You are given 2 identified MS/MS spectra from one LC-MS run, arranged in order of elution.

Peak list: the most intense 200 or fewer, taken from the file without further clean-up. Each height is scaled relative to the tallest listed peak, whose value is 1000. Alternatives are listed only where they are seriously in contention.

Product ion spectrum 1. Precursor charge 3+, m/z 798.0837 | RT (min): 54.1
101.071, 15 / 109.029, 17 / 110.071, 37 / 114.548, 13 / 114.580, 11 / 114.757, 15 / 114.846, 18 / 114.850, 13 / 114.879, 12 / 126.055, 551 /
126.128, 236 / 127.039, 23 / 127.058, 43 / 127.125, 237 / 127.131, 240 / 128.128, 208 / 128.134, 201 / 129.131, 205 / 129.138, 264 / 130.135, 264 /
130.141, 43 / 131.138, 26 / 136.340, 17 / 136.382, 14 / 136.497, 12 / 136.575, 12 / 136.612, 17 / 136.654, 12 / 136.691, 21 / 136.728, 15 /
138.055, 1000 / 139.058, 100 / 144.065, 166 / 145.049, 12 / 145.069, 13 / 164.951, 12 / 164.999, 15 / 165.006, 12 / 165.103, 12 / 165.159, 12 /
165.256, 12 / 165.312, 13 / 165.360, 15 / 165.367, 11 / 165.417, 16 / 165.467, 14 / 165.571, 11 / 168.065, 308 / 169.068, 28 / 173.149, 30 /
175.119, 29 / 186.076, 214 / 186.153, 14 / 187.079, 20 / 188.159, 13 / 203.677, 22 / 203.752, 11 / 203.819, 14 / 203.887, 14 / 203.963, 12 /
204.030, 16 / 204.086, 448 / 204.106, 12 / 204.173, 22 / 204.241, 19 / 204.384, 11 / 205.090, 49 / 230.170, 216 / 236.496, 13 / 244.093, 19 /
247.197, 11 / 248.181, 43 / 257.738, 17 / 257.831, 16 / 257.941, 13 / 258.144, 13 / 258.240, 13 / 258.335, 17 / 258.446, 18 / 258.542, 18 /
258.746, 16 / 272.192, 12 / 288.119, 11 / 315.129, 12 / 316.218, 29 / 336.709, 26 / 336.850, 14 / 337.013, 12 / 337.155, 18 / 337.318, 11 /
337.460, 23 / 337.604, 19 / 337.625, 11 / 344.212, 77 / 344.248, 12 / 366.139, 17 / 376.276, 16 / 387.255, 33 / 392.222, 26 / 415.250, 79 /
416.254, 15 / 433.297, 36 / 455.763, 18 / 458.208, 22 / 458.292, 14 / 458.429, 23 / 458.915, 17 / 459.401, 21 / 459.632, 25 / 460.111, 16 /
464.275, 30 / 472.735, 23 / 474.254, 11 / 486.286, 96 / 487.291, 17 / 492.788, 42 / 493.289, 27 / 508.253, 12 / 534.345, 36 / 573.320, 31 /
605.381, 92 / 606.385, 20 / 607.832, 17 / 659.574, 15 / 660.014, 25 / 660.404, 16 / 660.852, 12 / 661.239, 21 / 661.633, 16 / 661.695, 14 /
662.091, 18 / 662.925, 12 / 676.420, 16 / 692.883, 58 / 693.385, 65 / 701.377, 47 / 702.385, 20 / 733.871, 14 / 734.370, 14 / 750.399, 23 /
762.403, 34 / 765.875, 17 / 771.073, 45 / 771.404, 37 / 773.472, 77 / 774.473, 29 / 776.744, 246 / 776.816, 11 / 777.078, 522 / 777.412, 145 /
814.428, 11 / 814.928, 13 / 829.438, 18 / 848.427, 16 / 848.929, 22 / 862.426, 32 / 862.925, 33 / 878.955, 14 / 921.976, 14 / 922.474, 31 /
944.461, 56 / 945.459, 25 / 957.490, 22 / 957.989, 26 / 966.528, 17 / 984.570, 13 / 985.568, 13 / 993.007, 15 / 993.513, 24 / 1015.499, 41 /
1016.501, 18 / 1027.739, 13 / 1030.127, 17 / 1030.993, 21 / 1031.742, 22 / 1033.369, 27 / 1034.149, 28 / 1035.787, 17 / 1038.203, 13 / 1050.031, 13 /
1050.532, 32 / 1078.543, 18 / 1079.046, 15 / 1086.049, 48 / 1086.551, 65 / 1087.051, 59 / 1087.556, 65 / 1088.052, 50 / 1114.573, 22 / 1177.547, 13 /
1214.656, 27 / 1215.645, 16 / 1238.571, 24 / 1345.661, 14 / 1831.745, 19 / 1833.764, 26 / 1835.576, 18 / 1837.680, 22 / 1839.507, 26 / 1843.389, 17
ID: (tmt)-NAASQQDAVTEGAM(ox)PAATGK(tmt), strong, 90%
Modifications: a TMT 6/10/11-plex tag on the N-terminus, oxidation on M14 and a TMT 6/10/11-plex tag on K20 | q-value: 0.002
Marked peaks: 777.08 is precursor-CH4SO+++ isotope | 129.14 is tag reporter | 130.14 is tag reporter | 776.74 is precursor-CH4SO+++ | 127.13 is tag reporter | 127.13 is tag reporter | 126.13 is tag reporter | 230.17 is tag ion | 128.13 is tag reporter | 129.13 is tag reporter | 128.13 is tag reporter | 777.41 is precursor-CH4SO+++ 2nd isotope | 486.29 is b3 | 605.38 is y4 | 415.25 is b2 | 773.47 is y6 | 344.21 is b1 | 944.46 is b7 | 701.38 is b5 | 130.14 is tag reporter | 1015.50 is b8 | 534.35 is y3 | 433.30 is y2 | 387.26 is a2 | 573.32 is b4 | 316.22 is a1 | 774.47 is y6 isotope | 1214.66 is y11-CH4SO | 131.14 is tag reporter | 945.46 is b7 isotope | 1114.57 is b9 | 606.39 is y4 isotope | 702.39 is b5 isotope | 829.44 is b6 | 1016.50 is b8 isotope | 487.29 is b3 isotope | 676.42 is y5 | 376.28 is y1 | 101.07 is immonium Q | 416.25 is b2 isotope | 458.29 is a3 | 985.57 is y9-CH4SO isotope | 984.57 is y9-CH4SO

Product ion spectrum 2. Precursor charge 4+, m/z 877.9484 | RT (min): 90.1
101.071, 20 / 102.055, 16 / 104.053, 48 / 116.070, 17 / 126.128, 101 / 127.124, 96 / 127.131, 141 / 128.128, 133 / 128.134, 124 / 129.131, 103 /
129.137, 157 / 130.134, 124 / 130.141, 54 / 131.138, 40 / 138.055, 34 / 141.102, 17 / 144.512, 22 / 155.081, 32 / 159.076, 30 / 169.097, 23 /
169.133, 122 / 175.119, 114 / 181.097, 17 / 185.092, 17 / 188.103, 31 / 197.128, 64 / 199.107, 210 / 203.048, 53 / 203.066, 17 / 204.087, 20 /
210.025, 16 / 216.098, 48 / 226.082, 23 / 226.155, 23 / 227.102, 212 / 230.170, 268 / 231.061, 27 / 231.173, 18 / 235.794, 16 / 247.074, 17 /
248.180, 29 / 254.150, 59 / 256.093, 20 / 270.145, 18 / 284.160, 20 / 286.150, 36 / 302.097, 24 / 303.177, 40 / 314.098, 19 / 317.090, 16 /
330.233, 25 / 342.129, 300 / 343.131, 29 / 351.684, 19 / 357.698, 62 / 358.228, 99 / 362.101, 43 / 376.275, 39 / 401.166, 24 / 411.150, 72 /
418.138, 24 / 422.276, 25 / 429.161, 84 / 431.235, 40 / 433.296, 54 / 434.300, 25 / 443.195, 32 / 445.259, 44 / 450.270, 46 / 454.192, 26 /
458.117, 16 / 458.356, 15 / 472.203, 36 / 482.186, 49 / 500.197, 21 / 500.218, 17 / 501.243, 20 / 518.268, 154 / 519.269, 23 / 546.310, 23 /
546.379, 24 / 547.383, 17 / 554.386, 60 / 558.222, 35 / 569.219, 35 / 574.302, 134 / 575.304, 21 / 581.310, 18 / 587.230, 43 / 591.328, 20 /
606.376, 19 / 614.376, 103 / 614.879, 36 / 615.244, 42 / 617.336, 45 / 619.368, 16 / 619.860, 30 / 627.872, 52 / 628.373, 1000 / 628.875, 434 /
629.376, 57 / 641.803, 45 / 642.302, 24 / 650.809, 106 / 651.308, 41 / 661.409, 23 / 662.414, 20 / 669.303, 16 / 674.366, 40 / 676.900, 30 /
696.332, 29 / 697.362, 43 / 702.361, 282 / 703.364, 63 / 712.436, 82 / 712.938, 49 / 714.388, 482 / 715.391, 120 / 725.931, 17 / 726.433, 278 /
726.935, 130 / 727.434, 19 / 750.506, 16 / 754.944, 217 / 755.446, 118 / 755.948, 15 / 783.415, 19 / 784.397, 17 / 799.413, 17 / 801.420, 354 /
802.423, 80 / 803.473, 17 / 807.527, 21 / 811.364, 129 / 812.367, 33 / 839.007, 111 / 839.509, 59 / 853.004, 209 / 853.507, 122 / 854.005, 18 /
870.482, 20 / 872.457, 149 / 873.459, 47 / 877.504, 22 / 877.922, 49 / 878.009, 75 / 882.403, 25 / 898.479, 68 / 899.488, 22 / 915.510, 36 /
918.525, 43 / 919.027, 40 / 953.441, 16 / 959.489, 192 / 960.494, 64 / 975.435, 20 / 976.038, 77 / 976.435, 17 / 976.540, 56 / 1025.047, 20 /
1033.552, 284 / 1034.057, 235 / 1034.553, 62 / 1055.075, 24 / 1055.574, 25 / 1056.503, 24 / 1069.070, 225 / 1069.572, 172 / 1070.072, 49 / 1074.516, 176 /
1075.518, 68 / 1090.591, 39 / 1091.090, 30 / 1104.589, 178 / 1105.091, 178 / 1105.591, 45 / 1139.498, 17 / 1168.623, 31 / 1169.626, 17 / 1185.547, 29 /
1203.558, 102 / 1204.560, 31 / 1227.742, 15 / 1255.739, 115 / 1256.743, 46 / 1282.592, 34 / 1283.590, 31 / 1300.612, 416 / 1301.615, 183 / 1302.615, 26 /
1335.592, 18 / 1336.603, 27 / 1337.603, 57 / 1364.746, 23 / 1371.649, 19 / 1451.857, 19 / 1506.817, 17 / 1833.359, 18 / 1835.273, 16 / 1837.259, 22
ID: (tmt)-QSEQPVK(tmt)PVGPVMDDAAPEDSASPVSQQR as its M+1 isotope, very strong, 99%
Modifications: a TMT 6/10/11-plex tag on the N-terminus and a TMT 6/10/11-plex tag on K7 | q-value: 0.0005
Marked peaks: 628.37 is b7++ | 714.39 is y6 | 628.88 is b7++ isotope | 1300.61 is y12 | 801.42 is y7 | 342.13 is internal PED | 1033.55 is b15++ | 702.36 is b4 | 726.43 is b9++ | 230.17 is tag ion | 1034.06 is b15++ isotope | 1069.07 is b16++ | 754.94 is b10++ | 227.10 is internal PE | 199.11 is internal PE-CO | 853.00 is b12++ | 959.49 is y9 | 1301.62 is y12 isotope | 1104.59 is b17++ | 1105.09 is b17++ isotope | 1074.52 is y10 | 1069.57 is b16++ isotope | 129.14 is tag reporter | 518.27 is y4 | 872.46 is y8 | 127.13 is tag reporter | 574.30 is b3 | 128.13 is tag reporter | 726.94 is b9++ isotope | 128.13 is tag reporter | 130.13 is tag reporter | 169.13 is internal PV-CO | 853.51 is b12++ isotope | 715.39 is y6 isotope | 755.45 is b10++ isotope | 1255.74 is b7 | 175.12 is y1 | 650.81 is y12++ | 129.13 is tag reporter | 1203.56 is y11 | 126.13 is tag reporter | 358.23 is b1 | 127.12 is tag reporter | 429.16 is internal PEDS | 802.42 is y7 isotope | 976.04 is b14++ | 898.48 is b6 | 1075.52 is y10 isotope | 960.49 is y9 isotope | 197.13 is internal PV | 703.36 is b4 isotope | 1034.55 is b15++ 2nd isotope | 357.70 is y6++ | 554.39 is internal PVK(tmt) | 254.15 is internal PVG | 629.38 is b7++ 2nd isotope | 976.54 is b14++ isotope | 130.14 is tag reporter | 1070.07 is b16++ 2nd isotope | 216.10 is internal SQ | 104.05 is immonium M | 873.46 is y8 isotope | 1256.74 is b7 isotope | 450.27 is internal PVGPV | 617.34 is y5 | 641.80 is y12-H2O++ | 1105.59 is b17++ 2nd isotope | 445.26 is b2 | 362.10 is internal MDD | 587.23 is internal PEDSAS | 697.36 is y6-NH3 | 918.53 is b13++ | 651.31 is y12++ isotope | 303.18 is y2 | 431.24 is y3 | 131.14 is tag reporter | 674.37 is a4 | 919.03 is b13++ isotope | 286.15 is y2-NH3 | 558.22 is internal PVMDD | 1282.59 is y12-H2O | 443.20 is internal PVMD | 155.08 is internal GP | 188.10 is internal SQ-CO | 1283.59 is y12-H2O isotope | 1204.56 is y11 isotope | 676.90 is b8++ | 159.08 is internal SA | 619.86 is b7-NH3++ | 343.13 is internal PED isotope | 1185.55 is y11-H2O | 231.06 is internal DD | 1302.62 is y12 2nd isotope | 330.23 is a1 | 642.30 is y12-H2O++ isotope | 1056.50 is y10-H2O | 302.10 is internal DDA | 546.31 is a3 | 169.10 is internal AP | 519.27 is y4 isotope | 899.49 is b6 isotope | 500.20 is internal PEDSA | 807.53 is internal PVK(tmt)PVG | 575.30 is b3 isotope | 1025.05 is b15-NH3++ | 870.48 is a6 | 501.24 is y4-NH3 | 284.16 is internal SPV | 101.07 is immonium Q | 1451.86 is b9 | 1371.65 is y13 | 727.43 is b9++ 2nd isotope | 783.42 is y7-H2O | 231.17 is tag ion isotope | 854.01 is b12++ 2nd isotope | 581.31 is internal PVGPVM | 141.10 is internal AP-CO | 799.41 is b5 | 185.09 is internal SP | 247.07 is internal MD | 784.40 is y7-NH3 | 803.47 is b11++ | 203.07 is internal DS | 619.37 is b7-H2O++ | 102.06 is immonium E | 750.51 is internal PVK(tmt)PV | 755.95 is b10++ 2nd isotope | 1227.74 is a7

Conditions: The sample material stems from Mus musculus. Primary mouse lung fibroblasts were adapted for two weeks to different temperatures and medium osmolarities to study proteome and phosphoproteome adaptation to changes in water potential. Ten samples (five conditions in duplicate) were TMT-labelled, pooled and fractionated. Lysis in urea, Lys-C/trypsin digestion, TMT10plex labelling, pooled, basic pH reverse-phase fractionation into 18 fractions, nanoLC-MS/MS on Q Exactive Plus, data-dependent acquisition. Recorded for this sample: material: primary lung fibroblasts; tmt channels: control, hypoosmotic, hyperosmotic, low temperature, high temperature (duplicates) mixed in one run. The protease here was trypsin. The peptide ions were fragmented by HCD.